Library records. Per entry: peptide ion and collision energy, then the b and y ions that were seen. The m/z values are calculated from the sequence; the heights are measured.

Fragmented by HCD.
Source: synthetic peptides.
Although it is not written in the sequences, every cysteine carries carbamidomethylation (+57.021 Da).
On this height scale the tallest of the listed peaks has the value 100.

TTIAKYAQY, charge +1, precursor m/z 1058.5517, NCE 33
203.10 28 b2
310.14 5 y2
316.19 51 b3
381.18 6 y3
387.22 69 b4
515.32 21 b5
544.24 5 y4
672.34 37 y5
678.38 100 b6
743.37 26 y6
749.42 53 b7
856.46 5 y7
877.48 19 b8

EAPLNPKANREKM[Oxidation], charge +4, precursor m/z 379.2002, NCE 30
166.05 13 y1
201.09 3 b2
294.15 3 y2
330.51 11 y8(3+)
368.53 5 y9(3+)
382.69 17 y6(2+)
406.22 15 y10(3+)
411.23 2 b8(2+)
438.57 65 y11(3+)
446.74 19 y7(2+)
495.26 100 y8(2+)
552.28 45 y9(2+)
608.83 29 y10(2+)
693.33 5 y5
764.37 21 y6
892.47 5 y7
989.52 5 y8

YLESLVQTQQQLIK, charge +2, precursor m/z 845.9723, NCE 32
147.11 25 y1
260.20 19 y2
277.15 100 b2
373.28 15 y3
406.20 32 b3
493.23 25 b4
501.34 23 y4
606.31 12 b5
629.40 22 y5
705.38 6 b6
757.46 23 y6
833.44 2 b7
858.50 64 y7
934.49 2 b8
986.56 83 y8
1085.63 88 y9
1190.61 2 b10
1198.72 20 y10
1285.75 34 y11
1414.79 24 y12
1527.87 2 y13

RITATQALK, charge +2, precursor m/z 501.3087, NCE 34
147.11 62 y1
260.20 25 y2
272.17 4 b5(2+)
331.23 10 y3
336.20 8 b6(2+)
371.24 4 b3
371.71 10 b7(2+)
442.28 13 b4
543.32 21 b5
560.34 10 y5
671.38 62 b6
732.43 4 y7
742.42 100 b7
845.51 4 y8
855.50 42 b8

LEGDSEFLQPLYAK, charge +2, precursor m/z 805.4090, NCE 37
147.11 14 y1
218.15 22 y2
243.13 33 b2
300.16 6 b3
381.21 38 y3
415.18 5 b4
494.30 8 y4
591.35 100 y5
631.26 5 b6
719.41 5 y6
778.33 2 b7
832.49 10 y7
979.56 10 y8
1108.60 3 y9
1195.64 3 y10
1367.68 4 y12

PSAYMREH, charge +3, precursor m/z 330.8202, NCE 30
156.08 48 y1
185.09 9 b2
256.13 5 b3
285.12 5 y2
286.63 7 y4(2+)
368.17 59 y5(2+)
403.68 23 y6(2+)
441.22 29 y3
447.20 12 y7(2+)
572.26 94 y4
735.32 100 y5
806.36 13 y6

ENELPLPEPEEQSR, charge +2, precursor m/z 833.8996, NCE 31
175.12 1 y1
244.09 11 b2
373.14 36 b3
390.21 3 y3
486.22 18 b4
519.25 3 y4
542.77 2 y9(2+)
583.27 4 b5
591.29 4 y10(2+)
647.84 3 y11(2+)
696.36 2 b6
745.35 27 y6
874.39 3 y7
971.44 65 y8
1084.53 5 y9
1181.58 100 y10
1294.66 3 y11

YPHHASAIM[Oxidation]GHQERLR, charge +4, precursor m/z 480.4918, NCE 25
261.12 10 b2
303.64 5 b5(2+)
347.16 10 b6(2+)
382.68 10 b7(2+)
385.87 10 y9(3+)
438.56 5 y11(3+)
439.22 15 b8(2+)
448.25 25 y7(2+)
462.24 10 y12(3+)
507.93 25 y13(3+)
521.76 75 y8(2+)
553.61 70 y14(3+)
578.31 25 y9(2+)
585.97 100 y15(3+)
613.82 15 y10(2+)
657.34 25 y11(2+)
692.86 15 y12(2+)
761.39 20 y13(2+)
764.35 15 b7

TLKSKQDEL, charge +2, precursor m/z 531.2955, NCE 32
132.10 10 y1
215.14 28 b2
261.14 2 y2
343.23 3 b3
343.71 2 b6(2+)
376.17 2 y3
401.23 17 b7(2+)
424.23 45 y7(2+)
430.27 5 b4
465.75 15 b8(2+)
480.77 14 y8(2+)
504.23 6 y4
558.36 3 b5
632.33 10 y5
686.42 7 b6
719.36 51 y6
801.45 11 b7
847.45 100 y7
930.49 7 b8
960.54 4 y8

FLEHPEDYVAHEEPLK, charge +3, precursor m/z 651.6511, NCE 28
147.11 39 y1
260.20 5 y2
261.16 25 b2
357.25 26 y3
376.70 28 y6(2+)
390.20 7 b3
412.22 17 y7(2+)
527.26 29 b4
543.28 26 y9(2+)
615.33 8 y5
713.85 100 y12(2+)
734.33 13 b12(2+)
752.39 29 y6
782.38 35 y13(2+)
798.85 43 b13(2+)
823.43 37 y7
846.90 31 y14(2+)
847.38 45 b14(2+)
868.38 24 b7
903.44 5 y15(2+)
903.92 27 b15(2+)
1031.45 24 b8
1130.52 15 b9
1201.55 13 b10
1426.68 8 y12